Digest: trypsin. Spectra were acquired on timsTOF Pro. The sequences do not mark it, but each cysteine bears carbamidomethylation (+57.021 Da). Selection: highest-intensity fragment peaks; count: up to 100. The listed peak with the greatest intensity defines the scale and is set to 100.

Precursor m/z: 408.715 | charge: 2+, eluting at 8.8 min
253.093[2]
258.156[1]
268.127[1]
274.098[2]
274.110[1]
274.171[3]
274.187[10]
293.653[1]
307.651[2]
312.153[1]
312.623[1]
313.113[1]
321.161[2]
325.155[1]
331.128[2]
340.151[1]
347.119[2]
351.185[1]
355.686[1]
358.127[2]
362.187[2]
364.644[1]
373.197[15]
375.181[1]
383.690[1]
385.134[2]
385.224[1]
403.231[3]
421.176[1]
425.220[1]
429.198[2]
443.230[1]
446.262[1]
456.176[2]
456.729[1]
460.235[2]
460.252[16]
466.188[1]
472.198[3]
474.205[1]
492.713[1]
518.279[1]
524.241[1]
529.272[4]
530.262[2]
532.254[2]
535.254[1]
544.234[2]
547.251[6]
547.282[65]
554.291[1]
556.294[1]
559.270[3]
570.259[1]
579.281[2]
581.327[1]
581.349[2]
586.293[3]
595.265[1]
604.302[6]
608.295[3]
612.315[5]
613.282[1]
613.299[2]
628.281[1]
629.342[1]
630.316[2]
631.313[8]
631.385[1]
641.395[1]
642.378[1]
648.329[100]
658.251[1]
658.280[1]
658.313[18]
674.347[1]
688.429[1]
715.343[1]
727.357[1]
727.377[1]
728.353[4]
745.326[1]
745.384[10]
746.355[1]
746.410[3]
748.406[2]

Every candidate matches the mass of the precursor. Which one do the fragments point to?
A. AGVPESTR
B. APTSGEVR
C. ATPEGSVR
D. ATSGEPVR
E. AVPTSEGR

Answer B: APTSGEVR.

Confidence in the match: near certain
Peak identities:
- y6, 648.329
- y5, 547.282
- y4, 460.252
- y7^2, 373.197
- y7, 745.384
- y2, 274.187
- y6-NH3, 631.313
- y5-H2O, 529.272
- y7-NH3, 728.353
- y3, 403.231
- y6-H2O, 630.316
- y5-NH3, 530.262
- y7-H2O, 727.377
- y4-NH3, 443.230
- y3-H2O, 385.224